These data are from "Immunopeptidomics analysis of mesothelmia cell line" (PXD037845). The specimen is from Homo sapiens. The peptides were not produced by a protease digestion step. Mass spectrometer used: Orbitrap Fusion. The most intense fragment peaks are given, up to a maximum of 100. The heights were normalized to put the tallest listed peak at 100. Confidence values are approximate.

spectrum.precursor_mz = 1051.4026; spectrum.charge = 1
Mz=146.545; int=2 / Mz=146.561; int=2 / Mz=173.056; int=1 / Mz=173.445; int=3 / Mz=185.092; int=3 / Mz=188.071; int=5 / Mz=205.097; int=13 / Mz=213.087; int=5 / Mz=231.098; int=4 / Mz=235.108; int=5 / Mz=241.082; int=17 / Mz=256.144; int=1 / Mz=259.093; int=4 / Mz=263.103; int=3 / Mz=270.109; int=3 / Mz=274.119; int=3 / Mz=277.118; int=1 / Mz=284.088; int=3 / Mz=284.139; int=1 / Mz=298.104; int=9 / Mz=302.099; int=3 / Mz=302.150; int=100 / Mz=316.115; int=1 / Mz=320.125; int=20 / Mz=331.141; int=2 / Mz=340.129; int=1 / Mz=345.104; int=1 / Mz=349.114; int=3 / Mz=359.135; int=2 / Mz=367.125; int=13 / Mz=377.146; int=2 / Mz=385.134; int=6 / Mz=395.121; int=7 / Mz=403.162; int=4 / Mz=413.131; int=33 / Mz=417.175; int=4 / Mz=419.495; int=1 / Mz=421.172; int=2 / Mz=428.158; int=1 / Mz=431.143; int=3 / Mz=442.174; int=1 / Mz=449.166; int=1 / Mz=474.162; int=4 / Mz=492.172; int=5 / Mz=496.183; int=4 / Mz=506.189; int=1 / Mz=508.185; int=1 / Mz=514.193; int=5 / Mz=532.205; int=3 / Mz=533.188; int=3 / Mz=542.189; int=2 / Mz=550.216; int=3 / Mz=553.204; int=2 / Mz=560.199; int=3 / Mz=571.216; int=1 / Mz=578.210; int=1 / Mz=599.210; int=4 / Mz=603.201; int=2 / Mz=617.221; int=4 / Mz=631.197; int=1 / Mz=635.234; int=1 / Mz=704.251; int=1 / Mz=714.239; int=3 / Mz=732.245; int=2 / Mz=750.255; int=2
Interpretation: EEGDFGDPW
Estimated probability: 99%
Runners-up: none in contention
PTMs: none
Error: +2.2 ppm
Bond coverage: 7 of 8
From protein: Melanoma-associated antigen D1 (MAGED1, Q9Y5V3)
Organism: Homo sapiens
Measured neutral mass: 1050.395 Da
Interpreted peaks: int GD at 173.056, int DP-CO at 185.092, y1 at 205.097, int DP at 213.087, a2 at 231.098, int DF-CO at 235.108, b2 at 259.093, int DF at 263.103, int GDP at 270.109, int EGD-H2O at 284.088, y2-H2O at 284.139, int EGD at 302.099, y2 at 302.150, b3 at 316.115, int GDF at 320.125, int GDFG at 377.146, b4-H2O at 413.131, y3 at 417.175, b4 at 431.143, int EGDF at 449.166, a5 at 550.216, b5-H2O at 560.199, b5 at 578.210, b6-H2O at 617.221, b6 at 635.234, b7-H2O at 732.245, b7 at 750.255